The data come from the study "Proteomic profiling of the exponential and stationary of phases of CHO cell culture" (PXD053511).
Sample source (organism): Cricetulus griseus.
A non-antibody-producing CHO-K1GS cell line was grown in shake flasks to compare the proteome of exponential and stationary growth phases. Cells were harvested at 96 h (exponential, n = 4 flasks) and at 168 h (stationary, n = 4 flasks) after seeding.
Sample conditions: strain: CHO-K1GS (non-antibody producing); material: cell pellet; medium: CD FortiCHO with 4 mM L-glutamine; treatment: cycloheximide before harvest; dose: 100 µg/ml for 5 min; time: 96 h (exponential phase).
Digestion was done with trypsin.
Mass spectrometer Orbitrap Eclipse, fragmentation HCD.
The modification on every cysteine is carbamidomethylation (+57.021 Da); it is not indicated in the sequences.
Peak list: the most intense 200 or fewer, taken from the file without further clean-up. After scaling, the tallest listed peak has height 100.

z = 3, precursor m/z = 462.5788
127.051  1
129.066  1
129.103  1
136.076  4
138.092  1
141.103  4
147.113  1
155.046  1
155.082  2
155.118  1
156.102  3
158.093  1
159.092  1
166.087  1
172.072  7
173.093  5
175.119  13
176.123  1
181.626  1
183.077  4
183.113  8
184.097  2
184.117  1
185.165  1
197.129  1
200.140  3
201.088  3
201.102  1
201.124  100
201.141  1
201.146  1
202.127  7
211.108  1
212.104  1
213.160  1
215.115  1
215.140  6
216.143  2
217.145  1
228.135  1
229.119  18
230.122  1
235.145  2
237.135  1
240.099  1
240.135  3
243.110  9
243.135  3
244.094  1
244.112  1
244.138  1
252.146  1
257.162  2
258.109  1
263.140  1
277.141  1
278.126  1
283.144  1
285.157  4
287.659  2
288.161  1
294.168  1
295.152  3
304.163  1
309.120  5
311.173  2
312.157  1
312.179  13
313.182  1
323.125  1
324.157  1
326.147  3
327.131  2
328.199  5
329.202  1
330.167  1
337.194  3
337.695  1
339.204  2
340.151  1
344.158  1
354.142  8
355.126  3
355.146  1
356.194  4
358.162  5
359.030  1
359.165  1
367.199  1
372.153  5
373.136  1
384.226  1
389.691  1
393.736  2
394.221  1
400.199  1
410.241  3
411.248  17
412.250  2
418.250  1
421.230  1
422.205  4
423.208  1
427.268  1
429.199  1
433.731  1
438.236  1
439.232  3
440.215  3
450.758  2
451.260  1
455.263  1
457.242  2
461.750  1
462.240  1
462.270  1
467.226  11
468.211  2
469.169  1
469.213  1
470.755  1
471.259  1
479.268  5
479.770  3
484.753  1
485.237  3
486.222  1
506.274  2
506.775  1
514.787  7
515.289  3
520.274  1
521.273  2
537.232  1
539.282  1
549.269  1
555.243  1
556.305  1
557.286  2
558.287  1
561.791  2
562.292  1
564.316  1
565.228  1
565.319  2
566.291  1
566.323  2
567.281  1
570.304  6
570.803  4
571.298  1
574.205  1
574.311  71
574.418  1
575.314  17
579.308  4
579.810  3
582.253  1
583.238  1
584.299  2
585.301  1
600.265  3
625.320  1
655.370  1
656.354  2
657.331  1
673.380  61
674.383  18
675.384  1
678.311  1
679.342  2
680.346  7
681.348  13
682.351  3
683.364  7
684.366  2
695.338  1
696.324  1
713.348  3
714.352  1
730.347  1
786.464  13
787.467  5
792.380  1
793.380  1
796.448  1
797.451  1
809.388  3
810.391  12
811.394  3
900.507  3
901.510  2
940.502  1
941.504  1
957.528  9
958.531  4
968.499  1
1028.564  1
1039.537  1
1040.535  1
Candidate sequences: {"DLEAGNIVYVHR": "near certain"}
Modified residues: none; Elemental formula: C61H96N18O19; Precursor error: +3.4 ppm; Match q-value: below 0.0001; Order not fixed by the main ion series: D1-L2
Assignments: 129.066 -> int AG | 136.076 -> Imm-Y | 158.093 -> y1-NH3 | 172.072 -> int GN | 173.093 -> int EA-CO | 175.119 -> y1 | 176.123 -> y1 13C | 183.077 -> int EA-H2O | 185.165 -> int IV-CO | 200.140 -> int NI-CO | 201.088 -> int EA | 201.124 -> a2 | 202.127 -> a2 13C | 211.108 -> b2-H2O | 213.160 -> int IV | 215.140 -> int LE-CO | 216.143 -> int LE-CO 13C | 217.145 -> int LE-CO 13C2 | 228.135 -> int NI | 229.119 -> b2 | 230.122 -> b2 13C | 235.145 -> int VY-CO | 237.135 -> int VH | 240.099 -> int EAG-H2O | 243.110 -> int AGN | 243.135 -> int LE | 244.112 -> int AGN 13C | 244.138 -> int LE 13C | 258.109 -> int EAG | 263.140 -> int VY | 285.157 -> int GNI | 287.659 -> y4++ | 288.161 -> y4++ 13C | 294.168 -> y2-H2O | 295.152 -> y2-NH3 | 312.179 -> y2 | 313.182 -> y2 13C | 330.167 -> a3 | 337.194 -> y5++ | 337.695 -> y5++ 13C | 340.151 -> b3-H2O | 356.194 -> int AGNI | 358.162 -> b3 | 359.165 -> b3 13C | 372.153 -> int EAGN | 384.226 -> int GNIV | 393.736 -> y6++ | 394.221 -> y3-NH3 | 400.199 -> int YVH | 411.248 -> y3 | 412.250 -> y3 13C | 429.199 -> b4 | 450.758 -> y7++ | 451.260 -> y7++ 13C | 468.211 -> b5-H2O | 469.213 -> b5-H2O 13C | 470.755 -> y8-NH3++ | 471.259 -> y8-NH3++ 13C | 479.268 -> y8++ | 479.770 -> y8++ 13C | 486.222 -> b5 | 506.274 -> y9-NH3++ | 506.775 -> y9-NH3++ 13C | 514.787 -> y9++ | 515.289 -> y9++ 13C | 556.305 -> y4-H2O | 557.286 -> y4-NH3 | 558.287 -> y4-NH3 13C | 570.304 -> y10-H2O++ | 570.803 -> y10-H2O++ 13C | 574.311 -> y4 | 575.314 -> y4 13C | 579.308 -> y10++ | 579.810 -> y10++ 13C | 582.253 -> b6-H2O | 583.238 -> b6-NH3 | 600.265 -> b6 | 656.354 -> y5-NH3 | 673.380 -> y5 | 674.383 -> y5 13C | 675.384 -> y5 13C2 | 695.338 -> b7-H2O | 696.324 -> b7-NH3 | 713.348 -> b7 | 714.352 -> b7 13C | 786.464 -> y6 | 787.467 -> y6 13C | 900.507 -> y7 | 901.510 -> y7 13C | 940.502 -> y8-NH3 | 941.504 -> y8-NH3 13C | 957.528 -> y8 | 958.531 -> y8 13C | 1028.564 -> y9